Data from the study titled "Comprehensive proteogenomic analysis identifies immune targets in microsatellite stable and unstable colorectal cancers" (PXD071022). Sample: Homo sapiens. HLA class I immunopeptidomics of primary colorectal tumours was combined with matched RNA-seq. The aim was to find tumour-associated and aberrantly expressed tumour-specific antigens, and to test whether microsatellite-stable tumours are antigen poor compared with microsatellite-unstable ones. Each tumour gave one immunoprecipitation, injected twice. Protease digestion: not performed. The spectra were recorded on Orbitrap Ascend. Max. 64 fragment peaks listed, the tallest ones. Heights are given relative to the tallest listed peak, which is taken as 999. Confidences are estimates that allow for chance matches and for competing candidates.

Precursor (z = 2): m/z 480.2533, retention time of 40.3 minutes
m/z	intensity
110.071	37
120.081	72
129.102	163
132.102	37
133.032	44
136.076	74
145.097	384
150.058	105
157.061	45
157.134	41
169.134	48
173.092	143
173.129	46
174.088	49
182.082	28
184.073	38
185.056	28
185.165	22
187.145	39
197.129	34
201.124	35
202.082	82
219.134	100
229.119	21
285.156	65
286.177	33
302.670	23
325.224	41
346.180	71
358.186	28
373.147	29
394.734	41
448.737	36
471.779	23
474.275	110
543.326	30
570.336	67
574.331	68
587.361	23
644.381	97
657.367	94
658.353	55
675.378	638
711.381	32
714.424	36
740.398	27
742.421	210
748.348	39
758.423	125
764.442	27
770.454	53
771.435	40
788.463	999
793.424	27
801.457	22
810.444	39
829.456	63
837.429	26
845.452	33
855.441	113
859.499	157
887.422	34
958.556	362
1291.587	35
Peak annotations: y1 +M 150.06 | y3 +PV 346.18 | y4 +K 474.28 | y5 +I 587.36 | y6 +G 644.38 | y7 +N 758.42 | y8 +S 845.45 | b2 +NS 202.08 | b4 +NG 373.15 | b7 +IKP 711.38 | b8 +V 810.44 | y5-NH3 570.34 | b2-H2O 184.07 | b2-NH3 185.06 | b8-NH3 793.42 | a2 174.09
Peptide matches:
1) NSNGIKPVM, probability 99%
Modifications: none; Chemical formula: C40H70N12O13S; Calculated monoisotopic mass: 958.4906 Da; Precursor error: +1.5 ppm; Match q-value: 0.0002; Protein match: Deoxynucleoside triphosphate triphosphohydrolase SAMHD1 (SAMHD1, Q9Y3Z3); Organism: Homo sapiens; Neutral mass: 958.492 Da; Order taken from the database: none
Apparently also in the isolation window: TAITRAQSL (2+), giving y1 132.10 | b2 173.09 | y2 219.13 | b3 286.18 | b5 543.33 | y5 574.33 | y6 675.38 | b7 742.42 | y7 788.46 | b8 829.46 | y8 859.50